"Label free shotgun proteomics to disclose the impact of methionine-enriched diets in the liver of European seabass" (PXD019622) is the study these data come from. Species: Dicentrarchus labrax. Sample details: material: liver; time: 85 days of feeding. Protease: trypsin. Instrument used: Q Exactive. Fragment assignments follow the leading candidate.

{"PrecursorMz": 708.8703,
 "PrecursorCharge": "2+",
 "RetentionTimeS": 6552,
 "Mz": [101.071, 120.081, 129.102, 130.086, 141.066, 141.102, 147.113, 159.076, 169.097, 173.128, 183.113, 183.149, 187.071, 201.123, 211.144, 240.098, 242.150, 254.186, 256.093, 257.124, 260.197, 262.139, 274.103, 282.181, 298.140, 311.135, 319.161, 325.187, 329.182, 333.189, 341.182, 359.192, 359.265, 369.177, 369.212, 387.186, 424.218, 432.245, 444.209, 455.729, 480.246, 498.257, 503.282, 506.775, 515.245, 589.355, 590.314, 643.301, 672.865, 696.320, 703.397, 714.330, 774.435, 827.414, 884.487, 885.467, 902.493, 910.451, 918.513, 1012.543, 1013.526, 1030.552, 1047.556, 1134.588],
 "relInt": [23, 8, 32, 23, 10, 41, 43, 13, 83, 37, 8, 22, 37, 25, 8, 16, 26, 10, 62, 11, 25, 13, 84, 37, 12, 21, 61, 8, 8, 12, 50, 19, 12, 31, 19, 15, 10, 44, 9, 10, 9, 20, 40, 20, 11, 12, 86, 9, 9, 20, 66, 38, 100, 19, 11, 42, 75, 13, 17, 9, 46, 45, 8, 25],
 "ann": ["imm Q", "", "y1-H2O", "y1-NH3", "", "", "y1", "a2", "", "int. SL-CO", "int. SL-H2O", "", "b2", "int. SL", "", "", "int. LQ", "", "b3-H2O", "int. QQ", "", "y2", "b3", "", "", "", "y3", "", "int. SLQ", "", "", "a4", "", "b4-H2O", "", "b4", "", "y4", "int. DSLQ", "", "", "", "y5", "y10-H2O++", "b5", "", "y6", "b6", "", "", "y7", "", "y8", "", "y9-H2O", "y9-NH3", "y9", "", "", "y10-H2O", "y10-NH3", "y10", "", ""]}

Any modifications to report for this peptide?
Modifications to report: none.

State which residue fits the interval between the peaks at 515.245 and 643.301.
The step is 128.056; glutamine (Q) has residue mass 128.059 and matches it.

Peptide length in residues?
It has 14 residues.

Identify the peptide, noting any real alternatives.
- ADSLQQALSALGDK: 0.99

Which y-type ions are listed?
y1, y2, y3, y4, y5, y6, y7, y8, y9 and y10.

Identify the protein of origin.
Alanine--tRNA ligase (AARS, A0A8C4ETP0), residues 803 to 816.

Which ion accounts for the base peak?
Peak m/z 774.435 -> y8: the last 8 residues (ALSALGDK), charge 1+.

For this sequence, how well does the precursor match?
Expected m/z 708.8701; deviation +0.3 ppm.